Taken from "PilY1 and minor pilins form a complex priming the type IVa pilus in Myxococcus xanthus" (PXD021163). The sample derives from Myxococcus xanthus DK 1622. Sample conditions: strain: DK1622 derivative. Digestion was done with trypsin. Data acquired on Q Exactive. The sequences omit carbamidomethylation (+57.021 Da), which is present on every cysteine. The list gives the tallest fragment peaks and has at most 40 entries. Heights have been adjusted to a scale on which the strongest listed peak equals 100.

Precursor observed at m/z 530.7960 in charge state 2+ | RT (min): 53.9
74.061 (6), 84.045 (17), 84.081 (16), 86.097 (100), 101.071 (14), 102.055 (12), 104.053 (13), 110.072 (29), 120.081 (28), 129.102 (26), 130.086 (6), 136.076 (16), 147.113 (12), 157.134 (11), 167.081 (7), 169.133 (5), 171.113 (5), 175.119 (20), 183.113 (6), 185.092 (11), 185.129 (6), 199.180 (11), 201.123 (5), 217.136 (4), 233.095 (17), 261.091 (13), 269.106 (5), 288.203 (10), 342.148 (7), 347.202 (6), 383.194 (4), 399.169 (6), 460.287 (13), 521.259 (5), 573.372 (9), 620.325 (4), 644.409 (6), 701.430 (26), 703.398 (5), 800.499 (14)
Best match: EMVGAILATR - confident
Modifications: none
Molecular formula: C45H81N13O14S
Theoretical neutral mass: 1059.5747 Da
Error: +2.6 ppm
Share of listed intensity explained: 56%
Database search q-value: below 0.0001
From protein: UDP-N-acetylmuramoyl-tripeptide--D-alanyl-D-alanine ligase (murF, Q1D0S6)
Residues: 124-133
Species: Myxococcus xanthus
Order taken from the database: E1-M2, A8-T9
Fragment annotation: 74.061 = imm T; 84.045 = imm E-H2O; 86.097 = imm L/I; 102.055 = a1; 104.053 = imm M; 157.134 = int. AI-CO; 175.119 = y1; 185.129 = int. AI; 233.095 = a2; 261.091 = b2; 342.148 = b3-H2O; 347.202 = y3; 399.169 = b4-H2O; 460.287 = y4; 573.372 = y5; 644.409 = y6; 701.430 = y7; 800.499 = y8